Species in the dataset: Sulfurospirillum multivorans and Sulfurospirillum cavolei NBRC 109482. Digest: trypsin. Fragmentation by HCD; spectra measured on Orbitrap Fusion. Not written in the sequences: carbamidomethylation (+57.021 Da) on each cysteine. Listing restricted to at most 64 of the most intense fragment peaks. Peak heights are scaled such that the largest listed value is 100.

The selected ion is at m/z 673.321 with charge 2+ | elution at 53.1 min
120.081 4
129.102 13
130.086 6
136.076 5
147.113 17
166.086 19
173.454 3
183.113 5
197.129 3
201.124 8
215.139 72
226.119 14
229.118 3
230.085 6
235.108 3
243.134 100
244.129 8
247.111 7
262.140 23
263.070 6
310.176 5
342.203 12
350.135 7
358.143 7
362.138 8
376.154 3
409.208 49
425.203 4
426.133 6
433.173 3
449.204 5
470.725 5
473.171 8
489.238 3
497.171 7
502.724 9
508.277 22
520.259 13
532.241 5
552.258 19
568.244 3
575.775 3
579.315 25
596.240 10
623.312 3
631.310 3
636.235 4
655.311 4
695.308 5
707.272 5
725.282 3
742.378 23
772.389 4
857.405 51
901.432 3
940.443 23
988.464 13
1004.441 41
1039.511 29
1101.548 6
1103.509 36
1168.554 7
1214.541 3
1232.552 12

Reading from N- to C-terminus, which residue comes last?
K, that is, lysine.

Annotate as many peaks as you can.
m/z 147.113: y1+ +K
m/z 262.140: y2+ +D
m/z 409.208: y3+ +F
m/z 508.277: y4+ +V
m/z 579.315: y5+ +A
m/z 742.378: y6+ +Y
m/z 857.405: y7+ +D
m/z 1004.441: y8+ +M(ox)
m/z 502.724: y8++
m/z 1103.509: y9+ +V
m/z 552.258: y9++
m/z 1232.552: y10+ +E
m/z 243.134: b2+ +IE
m/z 342.203: b3+ +V
m/z 489.238: b4+ +M(ox)
m/z 129.102: y1-H2O+
m/z 130.086: y1-NH3+
m/z 244.129: y2-H2O+
m/z 940.443: y8-CH4SO+
m/z 470.725: y8-CH4SO++
m/z 1039.511: y9-CH4SO+
m/z 520.259: y9-CH4SO++
m/z 1168.554: y10-CH4SO+
m/z 1214.541: y10-H2O+
m/z 215.139: a2+
m/z 201.124: internal EV-CO
m/z 229.118: internal EV
m/z 235.108: internal YA
m/z 247.111: internal VM(ox)
m/z 263.070: internal M(ox)D
m/z 350.135: internal DYA
m/z 358.143: internal EVM(ox)-H2O
m/z 362.138: internal VM(ox)D
m/z 376.154: internal EVM(ox)
m/z 426.133: internal M(ox)DY
m/z 449.204: internal DYAV
m/z 497.171: internal M(ox)DYA
m/z 120.081: F immonium
m/z 136.076: Y immonium

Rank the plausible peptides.
IEVM(ox)DYAVFDK
P(correct): 99%

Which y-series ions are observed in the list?
y1, y2, y3, y4, y5, y6, y7, y8, y9 and y10.

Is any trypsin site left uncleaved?
None.

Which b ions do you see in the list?
b2, b3 and b4.

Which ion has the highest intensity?
At m/z 243.134 the ion is b2+, which denotes the first 2 residues (IE), charge 1+.